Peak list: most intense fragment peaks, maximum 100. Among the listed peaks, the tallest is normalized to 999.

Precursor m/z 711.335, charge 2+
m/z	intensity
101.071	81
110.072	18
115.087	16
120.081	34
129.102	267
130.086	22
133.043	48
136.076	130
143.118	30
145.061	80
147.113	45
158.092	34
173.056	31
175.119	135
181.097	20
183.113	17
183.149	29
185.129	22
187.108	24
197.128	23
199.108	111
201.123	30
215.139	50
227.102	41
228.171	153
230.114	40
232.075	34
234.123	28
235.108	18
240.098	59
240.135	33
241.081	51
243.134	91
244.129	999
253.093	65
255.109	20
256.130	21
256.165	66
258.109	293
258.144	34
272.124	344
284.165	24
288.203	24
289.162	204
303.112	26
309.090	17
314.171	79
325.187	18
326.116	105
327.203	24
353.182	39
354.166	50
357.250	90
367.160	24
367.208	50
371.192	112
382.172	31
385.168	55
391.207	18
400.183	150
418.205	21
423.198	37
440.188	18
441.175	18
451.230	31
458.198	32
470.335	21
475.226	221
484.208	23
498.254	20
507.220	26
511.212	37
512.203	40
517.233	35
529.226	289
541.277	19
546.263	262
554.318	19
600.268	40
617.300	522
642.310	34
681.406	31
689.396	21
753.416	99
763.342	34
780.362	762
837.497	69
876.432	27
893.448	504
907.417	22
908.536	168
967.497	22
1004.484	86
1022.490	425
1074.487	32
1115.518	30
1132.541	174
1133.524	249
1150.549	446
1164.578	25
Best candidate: (cam)-DVQELYAAGENR [0.80] or D(cam)VQELYAAGENR [0.05]
Protein match: Annexin A11 (Anxa11, P97384); Measured neutral mass: 1420.655 Da
Marked peaks for the leading candidate: y1 175.12 | y2 289.16 | y3 418.21 | y4 475.23 | y5 546.26 | y6 617.30 | y7 780.36 | y8 893.45 | y9 1022.49 | y10 1150.55 | b1 173.06 | b2 272.12 | b3 400.18 | b4 529.23 | b5 642.31 | y1-NH3 158.09 | y4-NH3 458.20 | y6-NH3 600.27 | y7-NH3 763.34 | y10-H2O 1132.54 | b3-H2O 382.17 | b4-H2O 511.21 | b4-NH3 512.20 | a1 145.06 | a2 244.13 | EL-CO internal 215.14 | QE-CO internal 230.11 | YA internal 235.11 | QE-H2O internal 240.10 | EL internal 243.13 | QE internal 258.11 | QEL-H2O internal 353.18 | QEL internal 371.19 | Q immonium 101.07 | Y immonium 136.08

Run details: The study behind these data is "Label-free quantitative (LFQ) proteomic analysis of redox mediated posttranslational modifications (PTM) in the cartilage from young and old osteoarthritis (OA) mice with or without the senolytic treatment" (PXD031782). Sample from Mus musculus. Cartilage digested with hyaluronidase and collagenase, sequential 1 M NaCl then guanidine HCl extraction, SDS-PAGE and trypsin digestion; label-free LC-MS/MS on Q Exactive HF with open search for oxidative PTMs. Sample conditions: strain: C57BL/6; material: knee joint cartilage; health: osteoarthritis (anterior cruciate ligament transection). Proteins were proteolysed with trypsin. Instrument used: Q Exactive HF.